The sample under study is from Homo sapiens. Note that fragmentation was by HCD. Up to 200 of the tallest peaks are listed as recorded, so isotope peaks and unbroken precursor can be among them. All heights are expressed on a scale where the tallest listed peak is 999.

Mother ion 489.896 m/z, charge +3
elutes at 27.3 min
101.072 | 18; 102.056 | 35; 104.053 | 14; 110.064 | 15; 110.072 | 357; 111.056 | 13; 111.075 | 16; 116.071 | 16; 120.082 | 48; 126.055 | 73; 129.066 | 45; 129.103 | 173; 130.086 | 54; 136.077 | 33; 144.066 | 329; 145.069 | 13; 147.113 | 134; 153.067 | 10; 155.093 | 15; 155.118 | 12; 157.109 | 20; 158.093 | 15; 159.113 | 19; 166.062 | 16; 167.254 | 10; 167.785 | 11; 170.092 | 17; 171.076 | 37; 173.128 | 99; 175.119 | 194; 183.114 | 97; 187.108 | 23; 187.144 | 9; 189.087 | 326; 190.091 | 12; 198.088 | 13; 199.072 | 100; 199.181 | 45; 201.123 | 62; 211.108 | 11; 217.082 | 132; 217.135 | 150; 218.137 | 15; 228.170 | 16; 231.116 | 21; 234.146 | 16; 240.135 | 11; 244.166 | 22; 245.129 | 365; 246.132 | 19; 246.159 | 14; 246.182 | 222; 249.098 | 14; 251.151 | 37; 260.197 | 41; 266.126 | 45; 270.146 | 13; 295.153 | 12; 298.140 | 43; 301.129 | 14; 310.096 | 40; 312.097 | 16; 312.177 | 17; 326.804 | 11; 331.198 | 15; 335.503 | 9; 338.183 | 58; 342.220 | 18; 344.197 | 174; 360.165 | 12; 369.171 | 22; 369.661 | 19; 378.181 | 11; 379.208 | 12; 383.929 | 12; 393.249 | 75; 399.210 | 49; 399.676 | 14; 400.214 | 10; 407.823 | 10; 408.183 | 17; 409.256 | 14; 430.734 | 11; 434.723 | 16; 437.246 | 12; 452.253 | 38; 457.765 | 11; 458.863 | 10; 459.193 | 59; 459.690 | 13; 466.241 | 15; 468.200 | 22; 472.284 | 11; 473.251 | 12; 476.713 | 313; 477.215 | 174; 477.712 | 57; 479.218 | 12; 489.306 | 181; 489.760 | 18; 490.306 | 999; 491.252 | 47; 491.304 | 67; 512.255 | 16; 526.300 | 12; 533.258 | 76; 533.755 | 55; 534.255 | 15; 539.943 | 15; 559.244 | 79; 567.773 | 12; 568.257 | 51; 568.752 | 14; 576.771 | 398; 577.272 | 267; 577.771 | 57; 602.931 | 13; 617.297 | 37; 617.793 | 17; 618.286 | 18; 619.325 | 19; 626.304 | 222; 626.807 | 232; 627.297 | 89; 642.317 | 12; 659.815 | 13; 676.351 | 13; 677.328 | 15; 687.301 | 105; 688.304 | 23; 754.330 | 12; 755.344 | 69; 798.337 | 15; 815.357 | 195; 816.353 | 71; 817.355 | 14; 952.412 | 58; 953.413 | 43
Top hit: DTVSLHQQC[+57.0215]SHR, 99%
Theoretical neutral mass: 1466.6685 Da; Explained intensity: 49%; Backbone bonds with an ion: 10 of 11; Taxon: Homo sapiens; Precursor neutral mass: 1466.666 Da; Order taken from the database: D1-T2
Assigned peaks: immonium Q 101.072 | immonium H 110.072 | immonium H iso1 111.075 | y1-H2O 157.109 | y1-NH3 158.093 | int VS-CO 159.113 | int TV-CO 173.128 | y1 175.119 | int TV-H2O 183.114 | int VS 187.108 | a2 189.087 | a2 iso1 190.091 | b2-H2O 199.072 | int TV 201.123 | b2 217.082 | int LH 251.151 | int HQ 266.126 | y2-NH3 295.153 | b3-H2O 298.140 | y2 312.177 | int SLH 338.183 | int LHQ 379.208 | y3 399.210 | y3 iso1 400.214 | y6²⁺ 408.183 | int SLHQ 466.241 | y7-NH3²⁺ 468.200 | y7²⁺ 476.713 | y7²⁺ iso1 477.215 | y7²⁺ iso2 477.712 | y8²⁺ 533.258 | y8²⁺ iso1 533.755 | y8²⁺ iso2 534.255 | y4 559.244 | y9-NH3²⁺ 568.257 | y9²⁺ 576.771 | y9²⁺ iso1 577.272 | y9²⁺ iso2 577.771 | y10-H2O²⁺ 617.297 | y10-H2O²⁺ iso1 617.793 | y10²⁺ 626.304 | y10²⁺ iso1 626.807 | y5 687.301 | y5 iso1 688.304 | y6-NH3 798.337 | y6 815.357 | y7 952.412 | y7 iso1 953.413